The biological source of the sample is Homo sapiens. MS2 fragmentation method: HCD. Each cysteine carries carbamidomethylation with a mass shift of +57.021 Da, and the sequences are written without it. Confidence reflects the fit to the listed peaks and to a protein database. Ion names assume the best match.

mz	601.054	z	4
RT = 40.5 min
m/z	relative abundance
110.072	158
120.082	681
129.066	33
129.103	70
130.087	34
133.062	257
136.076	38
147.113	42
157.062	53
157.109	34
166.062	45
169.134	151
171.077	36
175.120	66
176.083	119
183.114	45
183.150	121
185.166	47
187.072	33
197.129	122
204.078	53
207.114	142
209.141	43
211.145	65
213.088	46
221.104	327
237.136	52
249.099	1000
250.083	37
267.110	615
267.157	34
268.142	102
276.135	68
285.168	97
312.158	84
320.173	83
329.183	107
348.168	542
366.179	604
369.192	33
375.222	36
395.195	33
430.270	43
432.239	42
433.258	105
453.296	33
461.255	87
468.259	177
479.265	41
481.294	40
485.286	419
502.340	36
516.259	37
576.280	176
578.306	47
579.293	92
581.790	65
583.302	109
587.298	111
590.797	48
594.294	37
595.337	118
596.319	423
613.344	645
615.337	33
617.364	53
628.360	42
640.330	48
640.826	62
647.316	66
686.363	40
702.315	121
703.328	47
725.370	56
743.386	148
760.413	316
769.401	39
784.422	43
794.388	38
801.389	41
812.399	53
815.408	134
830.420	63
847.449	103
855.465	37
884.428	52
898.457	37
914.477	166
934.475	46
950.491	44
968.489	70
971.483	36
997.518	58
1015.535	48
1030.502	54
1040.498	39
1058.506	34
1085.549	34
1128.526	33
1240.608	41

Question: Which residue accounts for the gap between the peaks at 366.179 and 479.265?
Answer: Peak-to-peak difference 113.086; matches leucine or isoleucine (L/I), residue mass 113.084.

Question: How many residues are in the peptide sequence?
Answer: The peptide is 21 residues long.

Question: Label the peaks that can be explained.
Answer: 133.062 (y1); 329.183 (y3); 485.286 (y4); 613.344 (y5); 760.413 (y6); 847.449 (y7); 934.475 (y8); 267.110 (b2); 366.179 (b3); 479.265 (b4); 594.294 (b5); 812.399 (b7); 590.797 (b10^2); 640.330 (b11^2); 1085.549 (b19^2); 312.158 (y3-NH3); 468.259 (y4-NH3); 596.319 (y5-NH3); 743.386 (y6-NH3); 830.420 (y7-NH3); 249.099 (b2-H2O); 348.168 (b3-H2O); 461.255 (b4-H2O); 576.280 (b5-H2O); 647.316 (b6-H2O); 794.388 (b7-H2O); 950.491 (b8-H2O); 581.790 (b10-H2O^2); 725.370 (b13-H2O^2); 169.134 (int(PV-CO)); 187.072 (int(DA)); 197.129 (int(PV)); 209.141 (int(HV-CO)); 213.088 (int(PD)); 237.136 (int(HV)); 276.135 (int(FQ)); 285.168 (int(QR)); 369.192 (int(RPD)); 432.239 (int(FQR)); 481.294 (int(QRPV)); 516.259 (int(FRPD)); 110.072 (immonium H); 120.082 (immonium F); 640.826 (b11^2 M+1)

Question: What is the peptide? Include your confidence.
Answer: EHVIDAFRPDVTSSSFQRPVN [almost certain]

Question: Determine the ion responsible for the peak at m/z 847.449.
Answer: At m/z 847.449: y7, corresponding to the last 7 residues (SFQRPVN), charge 1+.